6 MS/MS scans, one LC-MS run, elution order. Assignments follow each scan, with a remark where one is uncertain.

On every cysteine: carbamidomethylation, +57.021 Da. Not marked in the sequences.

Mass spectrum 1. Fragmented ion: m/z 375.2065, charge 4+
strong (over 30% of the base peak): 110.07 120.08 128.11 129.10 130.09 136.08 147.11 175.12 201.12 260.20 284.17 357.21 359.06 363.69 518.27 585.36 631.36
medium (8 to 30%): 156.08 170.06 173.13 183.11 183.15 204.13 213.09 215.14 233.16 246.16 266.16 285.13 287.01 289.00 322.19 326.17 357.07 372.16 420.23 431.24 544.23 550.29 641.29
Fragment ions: immonium H = 110.07 | immonium F = 120.08 | y1-H2O = 129.10 | y1-NH3 = 130.09 | y1 = 147.11 | a2 = 183.15 | y2-H2O = 266.16 | y2 = 284.17 | b3 = 326.17 | internal SFH = 372.16 | y3 = 431.24 | y4 = 518.27 | y5 = 631.36 | internal PN(deam)GKNE = 641.29
Hits:
#1 LPN(deam)GKNEILSFHK, probability 0.85
#2 LPNGKN(deam)EILSFHK, probability 0.10
The site of the modification is ambiguous.
Modified residues: deamidation on N3; Mass error: -1.2 ppm; Bonds covered: 6 of 12; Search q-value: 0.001; Measured neutral mass: 1496.797 Da

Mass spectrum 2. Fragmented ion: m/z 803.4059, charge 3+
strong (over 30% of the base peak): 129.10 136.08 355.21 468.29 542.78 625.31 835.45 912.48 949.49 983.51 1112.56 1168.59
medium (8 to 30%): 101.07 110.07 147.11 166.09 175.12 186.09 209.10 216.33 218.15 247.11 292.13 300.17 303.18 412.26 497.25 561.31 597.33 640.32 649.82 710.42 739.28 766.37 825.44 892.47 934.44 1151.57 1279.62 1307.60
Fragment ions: none made
Hits: none found
Measured neutral mass: 2407.196 Da

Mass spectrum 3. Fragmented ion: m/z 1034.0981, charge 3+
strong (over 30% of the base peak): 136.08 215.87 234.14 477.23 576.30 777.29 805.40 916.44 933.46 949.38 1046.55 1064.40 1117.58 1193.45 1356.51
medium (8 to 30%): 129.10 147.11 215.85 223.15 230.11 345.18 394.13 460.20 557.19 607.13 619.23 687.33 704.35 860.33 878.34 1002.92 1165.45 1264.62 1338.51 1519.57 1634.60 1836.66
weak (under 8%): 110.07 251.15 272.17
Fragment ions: none made
Hits: unassigned
Measured neutral mass: 3099.272 Da

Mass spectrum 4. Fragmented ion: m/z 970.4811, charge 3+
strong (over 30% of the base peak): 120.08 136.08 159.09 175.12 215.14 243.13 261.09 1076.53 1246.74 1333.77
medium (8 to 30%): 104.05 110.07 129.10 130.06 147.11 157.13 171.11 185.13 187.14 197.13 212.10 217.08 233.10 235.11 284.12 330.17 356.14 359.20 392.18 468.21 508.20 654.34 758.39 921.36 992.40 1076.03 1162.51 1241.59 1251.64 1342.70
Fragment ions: immonium M = 104.05 | y1-H2O = 129.10 | immonium Y = 136.08 | y1 = 147.11 | immonium W = 159.09 | b2 = 171.11 | y18++ = 1076.03 | y18++ iso1 = 1076.53
Hits:
#1 AVIEAQM(ox)WLDASWENREEAIGYLAK, probability 0.35
#2 AIIEAQMWLDASWEN(deam)REEAIGYLAK at M+1, probability 0.05
#3 AIIEAQ(deam)MWLDASWENREEAIGYLAK at M+1, probability 0.05
Measured neutral mass: 2908.421 Da

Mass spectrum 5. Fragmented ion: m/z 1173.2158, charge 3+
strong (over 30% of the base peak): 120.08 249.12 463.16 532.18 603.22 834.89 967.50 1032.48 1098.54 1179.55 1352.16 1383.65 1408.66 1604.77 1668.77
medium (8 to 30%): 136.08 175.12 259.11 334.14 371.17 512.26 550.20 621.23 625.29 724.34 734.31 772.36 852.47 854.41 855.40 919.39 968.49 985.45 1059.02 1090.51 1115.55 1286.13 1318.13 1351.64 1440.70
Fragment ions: immonium F = 120.08 | immonium Y = 136.08 | y1 = 175.12 | a2 = 249.12 | b2-H2O = 259.11 | b3 = 334.14 | y5 = 625.29 | y6 = 772.36 | y14++ = 834.89 | y7-CH4SO = 855.40 | y7 = 919.39 | y8 = 1032.48 | y19++ = 1090.51 | y9-CH4SO = 1115.55 | y9 = 1179.55 | y11 = 1351.64 | y12 = 1408.66 | y14-CH4SO = 1604.77 | y14 = 1668.77
Hits:
#1 EFGMSAIMN(deam)GIALHGGFIPYGATFLM(ox)FSEYAR at M+2, probability 0.85
Modified residues: deamidation on N9 and oxidation on M26; Bonds covered: 11 of 31; Measured neutral mass: 3516.626 Da (M+2 peak)

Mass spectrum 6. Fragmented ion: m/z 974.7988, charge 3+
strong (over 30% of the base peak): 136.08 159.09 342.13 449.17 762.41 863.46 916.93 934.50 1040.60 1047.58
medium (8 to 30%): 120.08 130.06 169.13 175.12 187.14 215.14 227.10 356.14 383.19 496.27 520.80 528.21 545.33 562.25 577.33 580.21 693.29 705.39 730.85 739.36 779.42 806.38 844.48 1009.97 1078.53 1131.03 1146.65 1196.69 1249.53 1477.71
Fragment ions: immonium W = 159.09 | internal EP = 227.10 | internal DEP = 342.13 | internal EPE = 356.14 | b3 = 449.17 | internal PEDW = 528.21 | internal MWMI = 562.25 | y5 = 577.33 | b4 = 580.21 | b5 = 693.29 | y6 = 705.39 | y7 = 762.41 | b6 = 806.38 | y8 = 863.46 | y9 = 934.50 | y10 = 1047.58 | y11 = 1146.65 | b10 = 1249.53
Hits:
#1 MMWMILQADEPEDWVIATGQTTSVR(me), probability 0.35
Measured neutral mass: 2921.375 Da

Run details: Experimental condition: organism: microbial mat metagenome (Epsilon- and Gammaproteobacteria); material: filamentous microbial biofilm; setting: shallow-water marine gas vent, about 3 m depth; extract: total protein, Laemmli buffer and urea, in-gel trypsin digest; method: label-free nanoLC-MS/MS, C18, Q Exactive HF, data-dependent acquisition. Proteins were digested with trypsin.